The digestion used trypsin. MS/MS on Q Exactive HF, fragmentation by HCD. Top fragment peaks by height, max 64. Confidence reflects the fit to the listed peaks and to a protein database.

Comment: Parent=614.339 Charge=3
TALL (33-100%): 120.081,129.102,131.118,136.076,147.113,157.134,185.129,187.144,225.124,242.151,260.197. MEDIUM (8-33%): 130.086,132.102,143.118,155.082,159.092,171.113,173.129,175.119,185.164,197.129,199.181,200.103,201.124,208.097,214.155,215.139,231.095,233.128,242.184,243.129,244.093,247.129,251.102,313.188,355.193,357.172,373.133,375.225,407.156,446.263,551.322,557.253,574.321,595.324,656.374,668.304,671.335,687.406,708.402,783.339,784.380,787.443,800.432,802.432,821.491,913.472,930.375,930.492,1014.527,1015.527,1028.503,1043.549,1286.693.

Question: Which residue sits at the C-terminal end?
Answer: K = lysine.

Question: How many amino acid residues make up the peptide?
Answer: Length: 16 residues.

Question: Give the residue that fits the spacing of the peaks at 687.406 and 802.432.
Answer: That is a gap of 115.026, so it matches aspartate (D) (residue mass 115.027).

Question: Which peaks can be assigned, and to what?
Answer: [(129.102, "y1-H2O"), (130.086, "y1-NH3"), (147.113, "y1"), (214.155, "a2"), (225.124, "b2-NH3"), (242.151, "b2"), (260.197, "y2"), (313.188, "b3"), (375.225, "y3"), (446.263, "y4"), (574.321, "y5"), (687.406, "y6"), (800.432, "y14++"), (802.432, "y7"), (1286.693, "y11")]

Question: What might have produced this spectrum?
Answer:
* LQALENEIKDIQADLK | very high

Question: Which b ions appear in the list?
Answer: b2 and b3.

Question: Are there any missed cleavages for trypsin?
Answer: 1 left uncut: after K9.

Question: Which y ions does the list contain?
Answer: y1, y2, y3, y4, y5, y6, y7, y11 and y14.